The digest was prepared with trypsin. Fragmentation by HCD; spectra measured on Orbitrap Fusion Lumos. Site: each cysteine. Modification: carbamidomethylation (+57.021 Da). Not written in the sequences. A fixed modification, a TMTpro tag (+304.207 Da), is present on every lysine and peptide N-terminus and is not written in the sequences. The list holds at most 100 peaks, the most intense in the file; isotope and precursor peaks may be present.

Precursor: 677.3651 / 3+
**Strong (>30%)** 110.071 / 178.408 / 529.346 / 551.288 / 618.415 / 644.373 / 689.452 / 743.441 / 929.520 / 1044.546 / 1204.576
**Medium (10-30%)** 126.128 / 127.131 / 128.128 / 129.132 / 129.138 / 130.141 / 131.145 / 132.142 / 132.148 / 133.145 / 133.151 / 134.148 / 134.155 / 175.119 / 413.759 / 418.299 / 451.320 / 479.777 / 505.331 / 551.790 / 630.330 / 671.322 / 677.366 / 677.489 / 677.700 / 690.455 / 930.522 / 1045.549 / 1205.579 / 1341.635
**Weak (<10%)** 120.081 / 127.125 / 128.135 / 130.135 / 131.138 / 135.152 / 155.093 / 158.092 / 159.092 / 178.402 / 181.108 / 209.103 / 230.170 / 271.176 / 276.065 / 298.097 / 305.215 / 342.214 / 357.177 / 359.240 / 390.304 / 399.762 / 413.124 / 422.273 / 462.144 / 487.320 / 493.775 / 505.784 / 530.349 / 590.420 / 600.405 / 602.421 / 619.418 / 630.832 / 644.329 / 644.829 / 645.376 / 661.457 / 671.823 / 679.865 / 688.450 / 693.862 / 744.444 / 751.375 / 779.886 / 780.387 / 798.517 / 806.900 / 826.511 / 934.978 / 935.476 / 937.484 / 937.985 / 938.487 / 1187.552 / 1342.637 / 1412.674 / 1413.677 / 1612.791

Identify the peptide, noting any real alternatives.
LSLAHCDWVDGLALR
Conf.: confident

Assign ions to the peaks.
110.071 imm H; 126.128 tag reporter; 127.125 tag reporter; 127.131 tag reporter; 128.128 tag reporter; 128.135 tag reporter; 129.132 tag reporter; 129.138 tag reporter; 130.135 tag reporter; 130.141 tag reporter; 131.138 tag reporter; 131.145 tag reporter; 132.142 tag reporter; 132.148 tag reporter; 133.145 tag reporter; 133.151 tag reporter; 134.148 tag reporter; 134.155 tag reporter; 135.152 tag reporter; 158.092 y1-NH3+; 159.092 imm W; 175.119 y1+; 181.108 internal-AH-CO; 209.103 internal-AH; 271.176 y2-NH3+; 276.065 internal-CD; 298.097 internal-HC; 305.215 intact tag; 342.214 y3-NH3+; 357.177 internal-DGLA; 359.240 y3+; 390.304 a1+; 413.124 internal-HCD; 413.759 b5++; 418.299 b1+; 462.144 internal-CDW; 487.320 b2-H2O+; 493.775 b6++; 505.331 b2+; 529.346 y5+; 530.349 y5+ isotope; 551.288 b7++; 551.790 b7++ isotope; 590.420 a3+; 600.405 b3-H2O+; 618.415 b3+; 619.418 b3+ isotope; 644.329 b8++; 644.373 y6+; 644.829 b8++ isotope; 645.376 y6+ isotope; 661.457 a4+; 671.322 y11++; 671.823 y11++ isotope; 677.366 p+++; 677.700 p+++ isotope; 689.452 b4+; 690.455 b4+ isotope; 693.862 b9++; 743.441 y7+; 744.444 y7+ isotope; 751.375 b10++; 779.886 b11++; 780.387 b11++ isotope; 798.517 a5+; 806.900 y14++; 826.511 b5+; 929.520 y8+; 930.522 y8+ isotope; 1044.546 y9+; 1045.549 y9+ isotope; 1187.552 y10-NH3+; 1204.576 y10+; 1205.579 y10+ isotope; 1341.635 y11+; 1342.637 y11+ isotope; 1412.674 y12+; 1413.677 y12+ isotope; 1612.791 y14+

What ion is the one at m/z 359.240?
At m/z 359.240: y3+, corresponding to the last 3 residues (ALR), charge 1+.